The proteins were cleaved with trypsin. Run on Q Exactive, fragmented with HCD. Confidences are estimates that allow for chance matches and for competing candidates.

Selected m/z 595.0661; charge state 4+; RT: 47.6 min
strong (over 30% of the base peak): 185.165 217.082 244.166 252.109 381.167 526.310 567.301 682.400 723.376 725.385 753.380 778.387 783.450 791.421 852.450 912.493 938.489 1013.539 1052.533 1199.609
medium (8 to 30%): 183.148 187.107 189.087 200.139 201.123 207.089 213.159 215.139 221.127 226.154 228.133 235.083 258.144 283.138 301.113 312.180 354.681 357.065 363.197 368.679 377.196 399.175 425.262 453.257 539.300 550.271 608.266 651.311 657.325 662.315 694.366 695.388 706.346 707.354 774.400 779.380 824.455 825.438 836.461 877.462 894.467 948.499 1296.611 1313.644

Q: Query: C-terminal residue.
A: R (arginine).

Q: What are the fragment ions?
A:
  567.301 b6
  753.380 b7
  783.450 y7
  1013.539 y9
  725.385 a7
  682.400 y6
  526.310 y4
  912.493 y8
  185.165 VL-CO internal
  1199.609 y11
  852.450 b8
  368.679 b7-NH3++
  425.262 y3
  824.455 a8
  948.499 b9-NH3
  1313.644 y12
  377.196 b7++
  312.180 y2
  213.159 VL internal
  453.257 b5
  201.123 VT internal
  657.325 y12++
  301.113 NGE internal
  215.139 TL internal
  258.144 TGV internal
  283.138 PAN internal
  550.271 b6-NH3
  1296.611 y12-NH3

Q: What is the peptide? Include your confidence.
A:
1. GRAPANWVLVNGETETGVTLHR (0.99)